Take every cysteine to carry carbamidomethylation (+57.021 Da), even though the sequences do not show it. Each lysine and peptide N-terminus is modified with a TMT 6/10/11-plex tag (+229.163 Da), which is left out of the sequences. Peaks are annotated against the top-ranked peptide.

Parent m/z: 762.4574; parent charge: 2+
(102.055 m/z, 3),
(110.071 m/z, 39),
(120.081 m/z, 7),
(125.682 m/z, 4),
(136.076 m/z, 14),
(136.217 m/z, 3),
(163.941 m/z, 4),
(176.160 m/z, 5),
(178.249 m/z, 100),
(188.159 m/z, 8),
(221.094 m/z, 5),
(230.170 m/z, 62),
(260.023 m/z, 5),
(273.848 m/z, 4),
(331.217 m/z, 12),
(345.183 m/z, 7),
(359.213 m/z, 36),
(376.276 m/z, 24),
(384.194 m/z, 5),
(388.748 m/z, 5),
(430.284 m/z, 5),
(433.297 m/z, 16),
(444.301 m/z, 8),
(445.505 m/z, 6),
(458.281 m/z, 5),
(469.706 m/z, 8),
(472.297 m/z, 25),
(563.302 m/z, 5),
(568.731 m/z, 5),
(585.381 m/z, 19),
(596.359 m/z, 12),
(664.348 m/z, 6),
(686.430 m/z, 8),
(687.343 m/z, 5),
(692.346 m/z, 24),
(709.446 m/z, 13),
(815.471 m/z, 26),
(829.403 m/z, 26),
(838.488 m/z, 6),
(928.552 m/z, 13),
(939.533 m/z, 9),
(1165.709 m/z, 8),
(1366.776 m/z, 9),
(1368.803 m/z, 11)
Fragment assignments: intact tag = 230.170, b1 = 359.213, b5 = 815.471, b2 = 472.297, y1 = 376.276, b3 = 585.381, y2 = 433.297, Y immonium = 136.076, b6 = 928.552, y4 = 709.446, y3 = 596.359, a1 = 331.217, y6 = 939.533, a2 = 444.301, y8 = 1165.709, b4 = 686.430, y5 = 838.488, E immonium = 102.055
Putative peptide: ELLTELYGK 99%
PTMs: only the fixed ones
Molecular formula: C65[13C]8H120N12[15N]2O20
Calculated mass: 1522.9012 Da
Bonds covered: 8 of 8
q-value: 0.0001
From protein: Phosphorylase b kinase regulatory subunit alpha, skeletal muscle isoform (PHKA1, P46020)
Measured neutral mass: 1522.900 Da

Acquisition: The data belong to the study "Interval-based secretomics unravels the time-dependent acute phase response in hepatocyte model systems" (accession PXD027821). This one is from Homo sapiens. Sample conditions: material: secretome (cell culture supernatant). The protein sample was treated with trypsin for digestion. For these measurements the instrument was Q Exactive.